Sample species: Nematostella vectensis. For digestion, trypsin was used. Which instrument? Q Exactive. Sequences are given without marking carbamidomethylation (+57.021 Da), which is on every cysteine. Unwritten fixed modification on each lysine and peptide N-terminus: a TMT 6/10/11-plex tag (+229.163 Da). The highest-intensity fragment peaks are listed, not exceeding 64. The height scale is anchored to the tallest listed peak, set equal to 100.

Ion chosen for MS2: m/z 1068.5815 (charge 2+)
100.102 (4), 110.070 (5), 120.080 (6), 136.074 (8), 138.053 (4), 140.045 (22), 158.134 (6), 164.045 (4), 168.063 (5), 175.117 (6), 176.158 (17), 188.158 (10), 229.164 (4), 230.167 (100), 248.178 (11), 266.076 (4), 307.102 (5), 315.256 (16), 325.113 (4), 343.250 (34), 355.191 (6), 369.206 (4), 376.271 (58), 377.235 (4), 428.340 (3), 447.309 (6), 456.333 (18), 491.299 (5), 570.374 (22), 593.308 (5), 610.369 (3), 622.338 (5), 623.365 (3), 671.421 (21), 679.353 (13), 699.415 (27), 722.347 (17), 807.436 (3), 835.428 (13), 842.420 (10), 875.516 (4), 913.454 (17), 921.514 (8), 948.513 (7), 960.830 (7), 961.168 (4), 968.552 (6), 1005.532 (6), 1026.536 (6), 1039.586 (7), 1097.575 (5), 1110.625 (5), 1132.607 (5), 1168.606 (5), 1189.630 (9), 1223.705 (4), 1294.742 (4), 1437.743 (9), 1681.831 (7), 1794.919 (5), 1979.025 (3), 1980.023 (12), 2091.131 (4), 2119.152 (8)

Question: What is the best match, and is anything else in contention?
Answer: IINEPTAAAIAYGMDK
ID confidence: near certain, 99%

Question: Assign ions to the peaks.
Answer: 136.074 Imm-Y, 230.167 intact tag, 315.256 a1+, 343.250 b1+, 376.271 y1+, 428.340 a2+, 456.333 b2+, 491.299 y2+, 570.374 b3+, 622.338 y3+, 671.421 a4+, 679.353 y4+, 699.415 b4+, 842.420 y5+, 913.454 y6+, 968.552 b7+, 1026.536 y7+, 1039.586 b8+, 1097.575 y8+, 1110.625 b9+, 1168.606 y9+, 1223.705 b10+, 1294.742 b11+, 1437.743 y12+

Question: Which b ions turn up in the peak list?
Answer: b1, b2, b3, b4, b7, b8, b9, b10 and b11.

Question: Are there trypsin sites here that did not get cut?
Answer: No missed sites.

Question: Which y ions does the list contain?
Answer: y1, y2, y3, y4, y5, y6, y7, y8, y9 and y12.

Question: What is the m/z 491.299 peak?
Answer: What appears at m/z 491.299 is y2+, namely the last 2 residues (DK), charge 1+.